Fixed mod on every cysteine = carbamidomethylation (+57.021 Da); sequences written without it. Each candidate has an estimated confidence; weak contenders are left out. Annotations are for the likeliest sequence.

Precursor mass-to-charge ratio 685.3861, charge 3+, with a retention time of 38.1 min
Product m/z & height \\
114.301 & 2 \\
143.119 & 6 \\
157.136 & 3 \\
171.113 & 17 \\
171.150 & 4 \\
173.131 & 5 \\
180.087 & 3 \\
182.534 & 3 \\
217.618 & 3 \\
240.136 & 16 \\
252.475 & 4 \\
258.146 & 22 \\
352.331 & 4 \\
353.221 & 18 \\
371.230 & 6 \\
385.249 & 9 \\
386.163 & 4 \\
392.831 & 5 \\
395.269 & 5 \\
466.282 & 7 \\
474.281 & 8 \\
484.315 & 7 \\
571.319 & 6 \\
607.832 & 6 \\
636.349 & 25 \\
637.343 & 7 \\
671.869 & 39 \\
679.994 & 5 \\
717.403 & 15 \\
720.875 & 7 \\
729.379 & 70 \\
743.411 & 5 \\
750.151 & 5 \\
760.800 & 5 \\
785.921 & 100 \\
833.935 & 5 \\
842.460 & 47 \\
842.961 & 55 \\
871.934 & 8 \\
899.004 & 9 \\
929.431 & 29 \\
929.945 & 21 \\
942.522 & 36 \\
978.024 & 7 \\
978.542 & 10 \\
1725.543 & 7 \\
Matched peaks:
- y4, 474.281
- y6, 717.403
- y11 2+, 607.832
- y12 2+, 636.349
- y13 2+, 671.869
- y14 2+, 729.379
- y15 2+, 785.921
- y16 2+, 842.460
- y17 2+, 899.004
- y18 2+, 942.522
- b2, 171.113
- b3, 258.146
- b4, 371.230
- b5, 484.315
- b3-H2O, 240.136
- b4-H2O, 353.221
- a2, 143.119
- internal ASLL, 385.249
- y16 2+ M+1, 842.961
Ranked matches:
  VASLLIDAGANVNVKDRNGK (very strong, 99%)
PTMs: none
Elemental formula: C87H152N28O29
Calculated mass: 2053.1280 Da
Precursor mass error: +4.1 ppm
Matched intensity: 74%
Bond coverage: 10 of 19
Source protein: Fibronectin type 3 and ankyrin repeat domains protein 1 (FANK1, Q8TC84)
Order not shown by the fragments: V1-A2, A10-V14, K15-D16, R17-K20

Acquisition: Derived from Homo sapiens. The peptides result from digestion with trypsin. Precursors were fragmented using HCD.